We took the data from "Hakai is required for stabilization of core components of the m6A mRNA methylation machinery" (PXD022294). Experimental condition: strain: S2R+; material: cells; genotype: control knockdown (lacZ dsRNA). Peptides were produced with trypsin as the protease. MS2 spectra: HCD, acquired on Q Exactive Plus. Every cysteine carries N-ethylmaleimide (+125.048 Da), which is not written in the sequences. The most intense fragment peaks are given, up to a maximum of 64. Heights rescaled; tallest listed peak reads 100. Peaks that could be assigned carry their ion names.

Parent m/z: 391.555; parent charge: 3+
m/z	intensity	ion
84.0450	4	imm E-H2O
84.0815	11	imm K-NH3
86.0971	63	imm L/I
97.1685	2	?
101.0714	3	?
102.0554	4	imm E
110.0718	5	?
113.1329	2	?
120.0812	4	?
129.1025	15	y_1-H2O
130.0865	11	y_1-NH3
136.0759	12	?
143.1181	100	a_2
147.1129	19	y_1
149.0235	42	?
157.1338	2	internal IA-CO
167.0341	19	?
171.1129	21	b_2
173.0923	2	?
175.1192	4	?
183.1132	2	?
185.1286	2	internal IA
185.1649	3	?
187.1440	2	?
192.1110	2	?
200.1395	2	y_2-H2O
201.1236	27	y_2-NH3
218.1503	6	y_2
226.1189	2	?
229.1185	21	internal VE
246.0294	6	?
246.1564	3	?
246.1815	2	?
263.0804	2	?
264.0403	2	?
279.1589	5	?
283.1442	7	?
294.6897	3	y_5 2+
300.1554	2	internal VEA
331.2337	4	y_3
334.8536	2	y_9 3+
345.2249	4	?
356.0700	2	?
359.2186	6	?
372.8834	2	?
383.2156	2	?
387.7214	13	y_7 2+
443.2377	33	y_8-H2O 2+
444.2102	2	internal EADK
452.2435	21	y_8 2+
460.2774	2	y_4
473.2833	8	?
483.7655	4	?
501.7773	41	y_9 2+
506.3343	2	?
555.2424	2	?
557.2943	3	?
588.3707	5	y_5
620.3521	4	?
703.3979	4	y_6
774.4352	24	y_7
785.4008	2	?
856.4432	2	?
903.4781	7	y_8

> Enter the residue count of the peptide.
Length: 11 residues.

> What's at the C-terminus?
K, that is, lysine.

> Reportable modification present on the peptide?
Negative.

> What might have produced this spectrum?
GLVEADKEIAK, 99%